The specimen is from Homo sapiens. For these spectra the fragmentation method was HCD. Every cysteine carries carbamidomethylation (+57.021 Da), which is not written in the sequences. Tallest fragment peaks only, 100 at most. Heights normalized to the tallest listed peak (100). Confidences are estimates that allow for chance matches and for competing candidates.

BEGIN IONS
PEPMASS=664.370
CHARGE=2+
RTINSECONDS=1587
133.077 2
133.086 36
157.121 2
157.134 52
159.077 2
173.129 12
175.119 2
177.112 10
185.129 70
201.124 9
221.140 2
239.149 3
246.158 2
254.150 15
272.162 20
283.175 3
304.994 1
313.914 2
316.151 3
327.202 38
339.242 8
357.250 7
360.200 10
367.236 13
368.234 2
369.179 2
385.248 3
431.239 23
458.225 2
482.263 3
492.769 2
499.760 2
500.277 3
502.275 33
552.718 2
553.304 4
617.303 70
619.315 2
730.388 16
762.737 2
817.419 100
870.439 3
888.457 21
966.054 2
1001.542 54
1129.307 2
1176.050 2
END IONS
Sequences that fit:
  [Acetyl]-KRIASLDAANAR - very likely
Modifications: acetylation on the N-terminus; Elemental formula: C55H98N20O18; Theoretical neutral mass: 1326.7368 Da; Source protein: Disabled homolog 2-interacting protein (DAB2IP, Q5VWQ8)
Fragment matches: int. IA-CO = 157.134, int. AS = 159.077, int. SL-CO = 173.129, y1 = 175.119, int. IA = 185.129, int. SL = 201.124, y2 = 246.158, int. IAS-H2O = 254.150, int. IAS = 272.162, int. SLD = 316.151, y3 = 360.200, int. IASL = 385.248, y4 = 431.239, y5 = 502.275, y6 = 617.303, y7 = 730.388, y8 = 817.419, y9-H2O = 870.439, y9 = 888.457, y10 = 1001.542